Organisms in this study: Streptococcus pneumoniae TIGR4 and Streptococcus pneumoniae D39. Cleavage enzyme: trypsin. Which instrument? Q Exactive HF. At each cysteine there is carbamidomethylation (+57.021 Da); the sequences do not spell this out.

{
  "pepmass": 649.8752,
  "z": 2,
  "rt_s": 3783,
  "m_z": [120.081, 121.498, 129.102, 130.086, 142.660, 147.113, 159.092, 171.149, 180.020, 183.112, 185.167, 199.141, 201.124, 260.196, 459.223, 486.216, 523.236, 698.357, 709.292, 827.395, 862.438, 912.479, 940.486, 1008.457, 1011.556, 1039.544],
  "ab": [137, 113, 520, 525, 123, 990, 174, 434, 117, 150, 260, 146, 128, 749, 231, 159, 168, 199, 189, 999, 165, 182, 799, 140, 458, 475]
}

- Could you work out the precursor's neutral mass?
  1297.736 Da, the result of (m/z minus 1.00728) times 2.

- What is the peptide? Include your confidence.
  {"ERNNLAELVIK": "confident, 99%"}

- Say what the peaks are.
  m/z 147.11: y1
m/z 260.20: y2
m/z 698.36: b6
m/z 827.40: b7
m/z 940.49: b8
m/z 1039.54: b9
m/z 129.10: y1-H2O
m/z 130.09: y1-NH3
m/z 1011.56: a9

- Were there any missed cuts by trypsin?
  1, C-terminal to R2.